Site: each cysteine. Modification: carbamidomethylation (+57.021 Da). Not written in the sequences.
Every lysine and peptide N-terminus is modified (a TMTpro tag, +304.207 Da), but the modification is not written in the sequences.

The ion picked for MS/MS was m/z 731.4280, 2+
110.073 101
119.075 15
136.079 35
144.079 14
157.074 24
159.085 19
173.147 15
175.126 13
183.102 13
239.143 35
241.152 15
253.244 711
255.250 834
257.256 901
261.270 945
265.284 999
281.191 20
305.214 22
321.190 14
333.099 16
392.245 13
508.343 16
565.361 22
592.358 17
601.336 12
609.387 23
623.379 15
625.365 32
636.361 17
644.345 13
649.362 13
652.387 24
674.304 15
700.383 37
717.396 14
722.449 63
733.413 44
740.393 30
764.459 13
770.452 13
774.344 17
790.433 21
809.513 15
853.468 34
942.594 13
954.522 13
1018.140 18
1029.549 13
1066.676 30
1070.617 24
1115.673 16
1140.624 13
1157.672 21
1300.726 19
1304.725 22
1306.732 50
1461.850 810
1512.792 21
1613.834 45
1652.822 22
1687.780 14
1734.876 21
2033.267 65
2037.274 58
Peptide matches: {"SGGFSITGK": "90%"}
Modifications: only the fixed ones
Molecular formula: C53[13C]14H110N12[15N]4O19
Calculated mass: 1460.8484 Da
Precursor mass error: -4.8 ppm
Share of listed intensity explained: 15%
Bonds covered: 5 of 8
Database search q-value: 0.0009
Neutral mass: 1460.841 Da
Order not fixed by the main ion series: G2-F4, G8-K9
Assignments: y2 = 508.343, y3 = 609.387, y5 = 809.513, y8 = 1070.617, b1 = 392.245, b5 = 740.393, b6 = 853.468, b7 = 954.522, y3-NH3 = 592.358, prec = 1461.850, cleaved tag = 305.214

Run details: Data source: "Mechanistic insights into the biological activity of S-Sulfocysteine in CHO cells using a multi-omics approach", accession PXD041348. Sample organism: Cricetulus griseus. The sample: run type: fraction series; strain: CHO-K1 GS; material: cells; extract: tryptic peptides, high pH reversed-phase fraction; fraction: fraction 4. The proteins were cleaved with trypsin. Spectra were acquired on timsTOF Pro.